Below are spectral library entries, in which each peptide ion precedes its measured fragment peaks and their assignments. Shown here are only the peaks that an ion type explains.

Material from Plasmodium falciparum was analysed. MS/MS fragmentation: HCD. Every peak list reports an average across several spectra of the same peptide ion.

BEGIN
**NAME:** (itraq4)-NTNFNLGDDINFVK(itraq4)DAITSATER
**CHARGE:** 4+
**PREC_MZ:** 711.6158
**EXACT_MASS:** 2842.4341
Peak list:
145.107	10 tag ion
175.119	44 y1
200.140	8 internal-NL-CO
228.135	11 internal-NL
234.124	12 internal-NF-CO
259.153	10 b1
262.119	19 internal-NF
288.083	17 internal-GDD
343.161	9 internal-DIN
360.201	10 b2
388.233	10 internal-K(itraq4)D
401.167	13 internal-LGDD
405.210	14 y3
424.724	12 y8++
456.233	10 b3-H2O
474.244	54 b3
476.247	25 y4
563.279	44 y5
593.320	17 a4
618.341	35 y10++
621.312	52 b4
633.383	9 internal-NFVK(itraq4)
634.371	9 internal-FVK(itraq4)D
664.327	96 y6
667.875	41 y11++
707.361	8 precursor-NH3++++
717.343	16 b5-H2O
718.334	12 b5-NH3
735.356	95 b5
741.409	44 y12++
777.411	33 y7
789.920	15 y13-NH3++
798.430	100 y13++
848.446	55 b6
854.973	24 y14++
912.485	24 y15++
963.476	25 y9
970.001	19 y16++
989.500	11 b15-H2O++
990.002	19 b15-NH3++
998.510	72 b15++
1034.026	9 b16++
1055.054	11 y18++
1118.493	16 b9-NH3
1135.516	33 b9
1235.675	13 y10
END
Conf.: confident, 99%

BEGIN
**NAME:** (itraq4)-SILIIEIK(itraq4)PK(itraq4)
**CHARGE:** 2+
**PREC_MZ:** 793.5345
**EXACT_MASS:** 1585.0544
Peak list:
145.109	20 tag ion
199.181	2 internal-IL-CO
204.147	6 a1
227.176	3 internal-IL
232.141	27 b1
291.215	28 y1
317.230	9 a2
327.216	4 b2-H2O
345.226	48 b2
370.258	18 y2-H2O
386.290	3 internal-IK(itraq4)
388.268	92 y2
430.315	28 a3
440.300	3 b3-H2O
458.310	100 b3
497.322	2 internal-EIK(itraq4)-H2O
508.342	3 y6++
515.332	11 internal-EIK(itraq4)
543.399	9 a4
564.885	2 y7++
571.394	55 b4
599.905	5 b8++
600.415	5 b8++ 13C
621.427	3 y8++
628.416	20 internal-IEIK(itraq4)
642.454	3 y3-H2O
660.466	22 y3
684.478	12 b5
773.549	18 y4
784.531	3 precursor-H2O++
813.521	18 b6
884.582	6 y5-H2O
902.592	24 y5
926.604	3 b7
1015.676	39 y6
1128.762	19 y7
1198.802	7 b8
1241.844	9 y8
1354.931	3 y9
END
Conf.: confident, 99%

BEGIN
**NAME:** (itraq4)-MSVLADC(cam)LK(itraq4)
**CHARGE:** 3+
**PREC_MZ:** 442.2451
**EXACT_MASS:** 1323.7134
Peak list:
133.044	20 imm C(cam)
145.109	25 tag ion
157.135	2 internal-LA-CO
159.077	4 internal-AD-CO
185.130	2 internal-LA
187.073	4 internal-AD
248.072	2 internal-DC(cam)-CO
248.156	4 a1
274.190	2 y1-NH3
276.067	5 internal-DC(cam)
276.152	10 b1
282.671	2 y3++
291.217	100 y1
300.158	1 internal-LAD
335.190	2 a2
345.174	7 b2-H2O
347.105	1 internal-ADC(cam)
363.185	23 b2
404.302	37 y2
432.243	5 y6++
434.259	20 a3
444.243	13 b3-H2O
462.254	52 b3
547.307	1 y3-NH3
547.344	3 a4
564.334	10 y3
575.339	19 b4
646.377	4 b5
661.351	1 y4-H2O
679.362	4 y4
750.400	1 y5
761.405	3 b6
END
Conf.: confident, 99%